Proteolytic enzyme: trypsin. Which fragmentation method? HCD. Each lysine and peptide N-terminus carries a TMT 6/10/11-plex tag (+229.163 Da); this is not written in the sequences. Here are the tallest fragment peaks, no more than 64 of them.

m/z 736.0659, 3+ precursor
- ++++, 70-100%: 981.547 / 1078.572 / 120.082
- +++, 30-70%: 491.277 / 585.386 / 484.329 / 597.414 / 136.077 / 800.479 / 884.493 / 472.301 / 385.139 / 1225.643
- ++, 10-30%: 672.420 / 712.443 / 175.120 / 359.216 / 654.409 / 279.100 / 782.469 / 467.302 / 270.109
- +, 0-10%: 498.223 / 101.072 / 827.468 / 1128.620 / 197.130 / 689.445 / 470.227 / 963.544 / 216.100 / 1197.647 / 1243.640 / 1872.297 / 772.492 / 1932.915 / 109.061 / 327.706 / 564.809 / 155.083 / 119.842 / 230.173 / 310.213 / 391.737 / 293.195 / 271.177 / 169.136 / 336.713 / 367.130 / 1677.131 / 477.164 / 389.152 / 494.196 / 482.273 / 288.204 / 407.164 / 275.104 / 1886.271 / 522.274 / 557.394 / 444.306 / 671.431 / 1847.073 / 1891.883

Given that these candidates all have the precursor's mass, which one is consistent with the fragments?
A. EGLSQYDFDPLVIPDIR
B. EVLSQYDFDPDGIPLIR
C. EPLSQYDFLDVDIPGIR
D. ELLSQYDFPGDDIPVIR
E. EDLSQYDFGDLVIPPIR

(D)

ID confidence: 99%
Annotated peaks: 175.120 y1 +R | 288.204 y2 +I | 484.329 y4 +PV | 597.414 y5 +I | 712.443 y6 +D | 827.468 y7 +D | 884.493 y8 +G | 981.547 y9 +P | 491.277 y9²⁺ | 1128.620 y10 +F | 564.809 y10²⁺ | 1243.640 y11 +D | 359.216 b1 +E | 472.301 b2 +L | 585.386 b3 +L | 672.420 b4 +S | 800.479 b5 +Q | 963.544 b6 +Y | 1078.572 b7 +D | 1225.643 b8 +F | 271.177 y2-NH3 | 467.302 y4-NH3 | 482.273 y9-H2O²⁺ | 654.409 b4-H2O | 782.469 b5-H2O | 444.306 a2 | 557.394 a3 | 1197.647 a8 | 155.083 internal PG | 169.136 internal PV-CO | 197.130 internal PV | 216.100 internal SQ | 270.109 internal PGD | 279.100 internal YD | 310.213 internal IPV | 385.139 internal PGDD | 494.196 internal SQYD | 498.223 internal PGDDI | 101.072 immonium Q | 120.082 immonium F | 136.077 immonium Y | 230.173 cleaved tag